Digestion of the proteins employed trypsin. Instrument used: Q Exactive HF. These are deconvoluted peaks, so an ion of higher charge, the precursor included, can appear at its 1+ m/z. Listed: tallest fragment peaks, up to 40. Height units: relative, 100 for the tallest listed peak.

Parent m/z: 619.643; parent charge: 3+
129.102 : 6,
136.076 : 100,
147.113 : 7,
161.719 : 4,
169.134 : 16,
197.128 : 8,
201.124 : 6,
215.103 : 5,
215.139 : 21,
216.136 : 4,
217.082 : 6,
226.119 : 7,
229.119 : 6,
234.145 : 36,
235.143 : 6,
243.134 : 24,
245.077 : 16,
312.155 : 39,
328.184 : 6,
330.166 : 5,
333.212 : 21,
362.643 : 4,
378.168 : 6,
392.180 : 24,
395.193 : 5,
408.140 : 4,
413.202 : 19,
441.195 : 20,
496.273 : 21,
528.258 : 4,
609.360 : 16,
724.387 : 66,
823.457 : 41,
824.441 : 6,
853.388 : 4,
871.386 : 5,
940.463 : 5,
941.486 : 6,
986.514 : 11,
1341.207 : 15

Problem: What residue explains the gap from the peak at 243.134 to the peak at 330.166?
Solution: Gap 87.032: serine (S), residue mass 87.032.

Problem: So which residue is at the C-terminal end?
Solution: It is lysine (K).

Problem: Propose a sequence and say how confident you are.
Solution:
#1 LESTPVDEYVDLYVSK [confident]

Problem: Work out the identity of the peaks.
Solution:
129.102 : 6 y1-H2O,
136.076 : 100 imm Y,
147.113 : 7 y1,
161.719 : 4 ?,
169.134 : 16 internal-PV-CO,
197.128 : 8 internal-PV,
201.124 : 6 internal-DL-CO,
215.103 : 5 internal-VD,
215.139 : 21 a2,
216.136 : 4 y2-H2O,
217.082 : 6 internal-ES,
226.119 : 7 ?,
229.119 : 6 internal-DL,
234.145 : 36 y2,
235.143 : 6 ?,
243.134 : 24 b2,
245.077 : 16 internal-DE,
312.155 : 39 b3-H2O,
328.184 : 6 internal-VDL,
330.166 : 5 b3,
333.212 : 21 y3,
362.643 : 4 ?,
378.168 : 6 internal-YVD,
392.180 : 24 internal-EYV,
395.193 : 5 ?,
408.140 : 4 internal-DEY,
413.202 : 19 b4-H2O,
441.195 : 20 internal-PVDE,
496.273 : 21 y4,
528.258 : 4 ?,
609.360 : 16 y5,
724.387 : 66 y6,
823.457 : 41 y7,
824.441 : 6 ?,
853.388 : 4 b8-H2O,
871.386 : 5 ?,
940.463 : 5 ?,
941.486 : 6 ?,
986.514 : 11 y8,
1341.207 : 15 ?